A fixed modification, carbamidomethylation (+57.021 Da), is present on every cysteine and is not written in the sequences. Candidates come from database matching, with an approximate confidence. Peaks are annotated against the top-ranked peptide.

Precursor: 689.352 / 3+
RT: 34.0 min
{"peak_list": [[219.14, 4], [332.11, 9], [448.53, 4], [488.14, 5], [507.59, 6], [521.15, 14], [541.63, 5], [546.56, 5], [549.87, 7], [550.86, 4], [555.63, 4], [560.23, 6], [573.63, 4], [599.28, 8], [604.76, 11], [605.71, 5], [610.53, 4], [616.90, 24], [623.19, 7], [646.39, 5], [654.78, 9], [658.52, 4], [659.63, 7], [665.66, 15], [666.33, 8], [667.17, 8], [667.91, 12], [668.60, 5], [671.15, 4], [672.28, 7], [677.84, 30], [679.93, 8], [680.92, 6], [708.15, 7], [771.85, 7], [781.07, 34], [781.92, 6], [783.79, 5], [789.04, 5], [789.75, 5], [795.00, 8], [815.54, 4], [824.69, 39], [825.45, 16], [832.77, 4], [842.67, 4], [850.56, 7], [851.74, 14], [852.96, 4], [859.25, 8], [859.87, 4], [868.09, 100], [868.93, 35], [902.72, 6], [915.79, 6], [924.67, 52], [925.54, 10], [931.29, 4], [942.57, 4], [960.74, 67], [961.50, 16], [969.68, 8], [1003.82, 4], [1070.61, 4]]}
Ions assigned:
219.14: b2
332.11: y3 or b3
488.14: b5-18
521.15: y14(3+)
599.28: y11(2+)
616.90: y17(3+)
665.66: y18(3+)
667.91: y12(2+)
781.07: y14(2+)
824.69: y15(2+)
868.09: y16(2+) or b16(2+)
924.67: y17(2+)
960.74: b18(2+)
Likeliest peptide: AFLSSPEHVNRPINGN[Deamidated]GKQ
Probability: 0.65
Other possibilities: AFLSSPEHVN[Deamidated]RPINGNGKQ (confidence 0.10); AFLSSPEHVNRPIN[Deamidated]GNGKQ (confidence 0.10); AFLSSPEHVNRPINGNGKQ[Deamidated] (confidence 0.05)
The doubt is over which residue is modified.
Measured neutral mass: 2065.034 Da

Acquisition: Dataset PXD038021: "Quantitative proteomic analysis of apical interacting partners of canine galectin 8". The sample originates from Canis lupus familiaris. Sample details: treatment: GST-galectin 8 pull-down; extract: apical biotinylation and two-step affinity purification. The proteins had been digested by trypsin. Instrument: LTQ Orbitrap Elite, CID. Fragment masses are of low resolution, good to about 0.5 m/z.